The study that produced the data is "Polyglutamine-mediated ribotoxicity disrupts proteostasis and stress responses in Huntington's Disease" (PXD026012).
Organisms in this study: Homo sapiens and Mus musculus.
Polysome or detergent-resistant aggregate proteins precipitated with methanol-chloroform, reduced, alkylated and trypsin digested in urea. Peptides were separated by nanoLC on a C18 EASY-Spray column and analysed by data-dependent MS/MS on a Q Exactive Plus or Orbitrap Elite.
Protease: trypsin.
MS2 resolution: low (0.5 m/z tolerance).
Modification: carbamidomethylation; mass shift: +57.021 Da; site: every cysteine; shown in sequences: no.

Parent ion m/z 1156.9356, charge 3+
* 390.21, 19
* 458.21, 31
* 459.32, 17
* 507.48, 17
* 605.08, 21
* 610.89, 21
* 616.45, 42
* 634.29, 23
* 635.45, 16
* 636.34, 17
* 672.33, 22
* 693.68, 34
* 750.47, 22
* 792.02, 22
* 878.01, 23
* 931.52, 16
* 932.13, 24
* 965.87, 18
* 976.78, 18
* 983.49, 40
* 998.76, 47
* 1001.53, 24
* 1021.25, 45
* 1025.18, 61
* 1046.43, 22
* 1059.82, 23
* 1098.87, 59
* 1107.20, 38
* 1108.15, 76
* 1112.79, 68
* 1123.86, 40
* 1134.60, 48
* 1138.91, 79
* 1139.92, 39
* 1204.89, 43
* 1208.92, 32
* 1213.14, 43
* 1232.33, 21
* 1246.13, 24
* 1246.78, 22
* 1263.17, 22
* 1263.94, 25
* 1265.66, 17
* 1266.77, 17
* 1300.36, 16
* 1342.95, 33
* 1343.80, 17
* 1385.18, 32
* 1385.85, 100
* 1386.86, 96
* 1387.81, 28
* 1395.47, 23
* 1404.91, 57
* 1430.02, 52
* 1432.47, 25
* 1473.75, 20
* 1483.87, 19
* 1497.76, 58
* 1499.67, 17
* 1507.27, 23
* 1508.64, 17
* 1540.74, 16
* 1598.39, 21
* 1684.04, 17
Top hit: SIWAFGPDATGPNILVDDTLPSEVDK[Carbamyl]ALLGSVK (40%); anything else (60%)
Precursor neutral mass: 3467.785 Da
Explained peaks:
* 390.21, 19 [y4]
* 458.21, 31 [b4]
* 459.32, 17 [unknown]
* 507.48, 17 [unknown]
* 605.08, 21 [unknown]
* 610.89, 21 [y17^3+]
* 616.45, 42 [y6]
* 634.29, 23 [a6]
* 635.45, 16 [unknown]
* 636.34, 17 [unknown]
* 672.33, 22 [unknown]
* 693.68, 34 [y13^2+]
* 750.47, 22 [unknown]
* 792.02, 22 [unknown]
* 878.01, 23 [b17^2+]
* 931.52, 16 [unknown]
* 932.13, 24 [unknown]
* 965.87, 18 [unknown]
* 976.78, 18 [unknown]
* 983.49, 40 [unknown]
* 998.76, 47 [unknown]
* 1001.53, 24 [unknown]
* 1021.25, 45 [unknown]
* 1025.18, 61 [unknown]
* 1046.43, 22 [b10]
* 1059.82, 23 [unknown]
* 1098.87, 59 [unknown]
* 1107.20, 38 [unknown]
* 1108.15, 76 [unknown]
* 1112.79, 68 [unknown]
* 1123.86, 40 [unknown]
* 1134.60, 48 [b22^2+]
* 1138.91, 79 [unknown]
* 1139.92, 39 [unknown]
* 1204.89, 43 [unknown]
* 1208.92, 32 [unknown]
* 1213.14, 43 [unknown]
* 1232.33, 21 [unknown]
* 1246.13, 24 [unknown]
* 1246.78, 22 [unknown]
* 1263.17, 22 [y24^2+]
* 1263.94, 25 [unknown]
* 1265.66, 17 [unknown]
* 1266.77, 17 [unknown]
* 1300.36, 16 [unknown]
* 1342.95, 33 [unknown]
* 1343.80, 17 [unknown]
* 1385.18, 32 [unknown]
* 1385.85, 100 [y13]
* 1386.86, 96 [y13 M+1]
* 1387.81, 28 [unknown]
* 1395.47, 23 [y27-H2O^2+]
* 1404.91, 57 [unknown]
* 1430.02, 52 [unknown]
* 1432.47, 25 [unknown]
* 1473.75, 20 [unknown]
* 1483.87, 19 [b28^2+]
* 1497.76, 58 [unknown]
* 1499.67, 17 [unknown]
* 1507.27, 23 [unknown]
* 1508.64, 17 [unknown]
* 1540.74, 16 [b15]
* 1598.39, 21 [unknown]
* 1684.04, 17 [unknown]